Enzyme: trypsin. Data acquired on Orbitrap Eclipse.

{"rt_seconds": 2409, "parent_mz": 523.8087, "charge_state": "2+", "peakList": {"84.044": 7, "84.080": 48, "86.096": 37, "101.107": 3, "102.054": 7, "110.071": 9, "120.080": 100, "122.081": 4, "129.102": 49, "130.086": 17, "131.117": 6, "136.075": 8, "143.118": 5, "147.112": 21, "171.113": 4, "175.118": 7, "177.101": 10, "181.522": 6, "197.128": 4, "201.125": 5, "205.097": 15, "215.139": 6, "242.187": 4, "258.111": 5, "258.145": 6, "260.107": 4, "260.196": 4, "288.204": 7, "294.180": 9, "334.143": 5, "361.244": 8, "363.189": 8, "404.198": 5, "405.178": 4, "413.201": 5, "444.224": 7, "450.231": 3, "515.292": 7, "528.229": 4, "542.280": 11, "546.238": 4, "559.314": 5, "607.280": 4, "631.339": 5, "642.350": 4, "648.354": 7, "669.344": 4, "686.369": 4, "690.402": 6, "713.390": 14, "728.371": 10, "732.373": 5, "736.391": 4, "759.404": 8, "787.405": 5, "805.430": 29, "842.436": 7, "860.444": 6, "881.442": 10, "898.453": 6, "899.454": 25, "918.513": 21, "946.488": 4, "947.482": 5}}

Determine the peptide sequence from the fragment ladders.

The precursor sits at m/z 523.8087 with charge 2+, so the neutral mass is 1045.603 Da.

Reading from the C-terminal end, the y series starts at water plus a proton (19.018):
y1 147.112: +128.094 = K
y2 260.196: +113.084 = L/I
y3 361.244: +101.048 = T
y 690.402: +329.158 = a stretch of undetermined residues
y 805.430: +115.028 = D
y 918.513: +113.083 = L/I
From the last y ion to the intact peptide (MH+): 128.10 = K

b ions in order from the N-terminus, measured from a proton (1.007):
b2 242.187: +241.180 = maybe K + L/I; order not shown
b 686.369: +444.182 = a stretch of undetermined residues
Last b -> MH+ - H2O (whole peptide): 342.23 = a stretch of undetermined residues

From these steps alone: KLD<gap 329.158>TLK. Mass does not tell L from I, so L stands for either.

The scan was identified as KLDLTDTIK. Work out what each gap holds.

LTD accounts for the 329.158 gap (calc. 329.159).
The peptide's calculated mass is 1045.602 Da.

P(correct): 99%
Assignments: y1 (147.112); y2 (260.196); y3 (361.244); y6 (690.402); y7 (805.430); y8 (918.513); b2 (242.187); b6 (686.369); y1-H2O (129.102); y1-NH3 (130.086); y5-H2O (559.314); b6-NH3 (669.344); a1 (101.107); p-NH3^2 (515.292); immonium K-NH3 (84.080); immonium L/I (86.096)